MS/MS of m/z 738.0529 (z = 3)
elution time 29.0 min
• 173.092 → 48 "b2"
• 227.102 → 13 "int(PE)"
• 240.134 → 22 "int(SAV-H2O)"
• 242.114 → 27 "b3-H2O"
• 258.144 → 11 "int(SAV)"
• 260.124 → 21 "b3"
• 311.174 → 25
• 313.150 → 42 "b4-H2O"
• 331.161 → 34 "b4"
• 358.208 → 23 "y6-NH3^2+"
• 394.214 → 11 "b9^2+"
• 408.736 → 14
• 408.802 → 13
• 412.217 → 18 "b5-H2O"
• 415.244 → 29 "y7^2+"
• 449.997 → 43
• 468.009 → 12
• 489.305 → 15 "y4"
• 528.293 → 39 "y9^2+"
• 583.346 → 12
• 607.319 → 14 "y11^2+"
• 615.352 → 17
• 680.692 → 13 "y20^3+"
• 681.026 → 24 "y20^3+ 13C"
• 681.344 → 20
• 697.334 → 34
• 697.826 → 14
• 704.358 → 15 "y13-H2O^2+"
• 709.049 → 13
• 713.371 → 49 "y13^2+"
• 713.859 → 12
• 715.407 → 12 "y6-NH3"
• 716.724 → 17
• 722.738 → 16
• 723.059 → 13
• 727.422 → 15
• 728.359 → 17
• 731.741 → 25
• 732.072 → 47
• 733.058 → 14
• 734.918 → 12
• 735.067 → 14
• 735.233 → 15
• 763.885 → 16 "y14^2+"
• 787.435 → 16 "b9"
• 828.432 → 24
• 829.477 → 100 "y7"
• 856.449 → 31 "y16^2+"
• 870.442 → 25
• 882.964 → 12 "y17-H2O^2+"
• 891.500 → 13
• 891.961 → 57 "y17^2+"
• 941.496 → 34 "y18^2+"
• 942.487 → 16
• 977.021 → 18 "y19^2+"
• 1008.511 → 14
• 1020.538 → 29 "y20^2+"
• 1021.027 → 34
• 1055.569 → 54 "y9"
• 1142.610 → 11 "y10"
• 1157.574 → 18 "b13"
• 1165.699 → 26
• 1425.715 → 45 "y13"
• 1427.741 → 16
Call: TASAVAGKTPDASPEPKDQTLK
Conf.: very strong
Mods: none | Molecular formula: C94H158N26O35 | Calculated monoisotopic mass: 2211.1383 Da | Intensity explained: 60% | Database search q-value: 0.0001 | Taxon: Mus musculus | Precursor neutral mass: 2211.137 Da

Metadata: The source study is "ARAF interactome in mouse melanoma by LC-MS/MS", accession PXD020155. Sample from Mus musculus. Digested with trypsin. Spectra were recorded on Q Exactive HF-X using HCD fragmentation.